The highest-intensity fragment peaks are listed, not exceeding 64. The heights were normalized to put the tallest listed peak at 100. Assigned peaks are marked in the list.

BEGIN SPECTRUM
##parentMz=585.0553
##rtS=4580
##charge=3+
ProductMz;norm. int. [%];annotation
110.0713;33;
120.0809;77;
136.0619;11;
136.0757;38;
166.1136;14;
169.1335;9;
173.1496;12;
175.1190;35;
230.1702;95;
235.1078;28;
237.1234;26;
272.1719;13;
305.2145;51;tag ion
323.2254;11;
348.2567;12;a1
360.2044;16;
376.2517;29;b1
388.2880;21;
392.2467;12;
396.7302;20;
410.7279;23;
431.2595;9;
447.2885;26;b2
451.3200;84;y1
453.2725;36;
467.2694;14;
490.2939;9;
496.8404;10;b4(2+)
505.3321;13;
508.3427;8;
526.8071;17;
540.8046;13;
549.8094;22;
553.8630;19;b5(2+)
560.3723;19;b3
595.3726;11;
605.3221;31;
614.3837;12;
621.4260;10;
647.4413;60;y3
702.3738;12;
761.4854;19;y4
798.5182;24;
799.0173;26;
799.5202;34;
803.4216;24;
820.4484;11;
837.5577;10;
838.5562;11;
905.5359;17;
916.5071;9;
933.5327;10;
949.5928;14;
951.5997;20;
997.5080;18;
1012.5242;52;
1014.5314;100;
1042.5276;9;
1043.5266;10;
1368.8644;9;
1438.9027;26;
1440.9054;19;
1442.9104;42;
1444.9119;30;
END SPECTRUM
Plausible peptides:
1. [TMTpro]-AALK[TMTpro]NPVK[TMTpro] (confident, 99%)
Formula: C62[13C]21H144N14[15N]6O19
Theoretical neutral mass: 1752.1443 Da
Mass error: -0.1 ppm
Matched intensity: 21%
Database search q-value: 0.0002
Species: Homo sapiens
Neutral mass: 1752.144 Da

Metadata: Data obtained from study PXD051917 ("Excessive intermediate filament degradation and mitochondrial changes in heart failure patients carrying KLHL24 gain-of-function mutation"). The analysed material came from Homo sapiens. Enzymatic digestion was performed using trypsin. Fragment spectra were generated by HCD and measured on Orbitrap Exploris 480.